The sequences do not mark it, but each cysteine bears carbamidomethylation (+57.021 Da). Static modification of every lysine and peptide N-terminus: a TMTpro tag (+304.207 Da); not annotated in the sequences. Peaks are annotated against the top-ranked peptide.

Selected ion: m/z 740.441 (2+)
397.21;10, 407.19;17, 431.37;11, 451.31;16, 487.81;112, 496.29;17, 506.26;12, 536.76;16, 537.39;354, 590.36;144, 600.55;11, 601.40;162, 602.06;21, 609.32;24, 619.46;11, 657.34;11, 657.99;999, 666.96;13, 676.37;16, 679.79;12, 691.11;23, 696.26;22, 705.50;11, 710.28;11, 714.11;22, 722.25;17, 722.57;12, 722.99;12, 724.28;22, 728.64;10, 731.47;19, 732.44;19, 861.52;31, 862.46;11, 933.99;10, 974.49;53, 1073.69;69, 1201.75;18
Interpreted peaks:
mz,ion
407.19,y(3)
506.26,y(4)
861.52,b(5)
974.49,b(6)
1073.69,b(7)
1201.75,b(8)
601.40,y(5)-18
862.46,b(5) isotope
Top hit: SQIVEIVQLF
Confidence: fairly confident, 90%
Close rivals: nothing close
Modifications: only the fixed ones; Molecular formula: C63[13C]7H115N13[15N]2O19; Calculated monoisotopic mass: 1478.8669 Da; Explained intensity: 16%; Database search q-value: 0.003; Measured neutral mass: 1478.867 Da; Termini: one end was not made by the enzyme; Stretches of unproven order: S1-E5, L9-F10

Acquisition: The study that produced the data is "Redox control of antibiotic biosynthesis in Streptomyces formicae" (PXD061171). The material is from Streptomyces formicae. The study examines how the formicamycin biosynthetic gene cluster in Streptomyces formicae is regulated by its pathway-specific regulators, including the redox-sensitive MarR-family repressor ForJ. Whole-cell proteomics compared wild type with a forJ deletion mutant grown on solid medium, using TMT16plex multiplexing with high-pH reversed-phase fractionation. Conditions of this sample: material: whole-cell biomass; medium: SFM agar; time: 5 days growth. Digestion was done with trypsin. Mass spectrometer Orbitrap Eclipse, fragmentation CID. Fragment tolerance: 0.5 m/z.